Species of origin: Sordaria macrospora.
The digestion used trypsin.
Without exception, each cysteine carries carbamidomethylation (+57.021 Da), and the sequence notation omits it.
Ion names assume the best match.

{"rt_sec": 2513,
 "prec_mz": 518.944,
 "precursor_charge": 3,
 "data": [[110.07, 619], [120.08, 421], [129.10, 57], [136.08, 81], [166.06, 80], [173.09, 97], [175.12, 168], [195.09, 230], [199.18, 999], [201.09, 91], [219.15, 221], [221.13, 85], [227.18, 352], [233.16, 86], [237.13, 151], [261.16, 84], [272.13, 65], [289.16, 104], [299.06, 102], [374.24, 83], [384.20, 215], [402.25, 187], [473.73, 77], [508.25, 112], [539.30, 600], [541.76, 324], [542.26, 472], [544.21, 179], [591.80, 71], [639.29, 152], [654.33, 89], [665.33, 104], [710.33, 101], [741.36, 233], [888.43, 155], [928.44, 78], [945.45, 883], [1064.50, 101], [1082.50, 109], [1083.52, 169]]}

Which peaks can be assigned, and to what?
ion	m/z
y_1	175.12
y_2	289.16
y_3	402.25
y_4	539.30
y_5	654.33
y_6	741.36
y_7	888.43
y_8	945.45
y_9 2+	541.76
b_2	227.18
b_3	374.24
y_9-H2O	1064.50
a_2	199.18
int(HG)	195.09
int(IF-CO)	233.16
int(VH)	237.13
int(IF)	261.16
int(FVH)	384.20
imm F	120.08

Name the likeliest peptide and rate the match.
{"LIFVHGFSDHINR": "very strong, 99%"}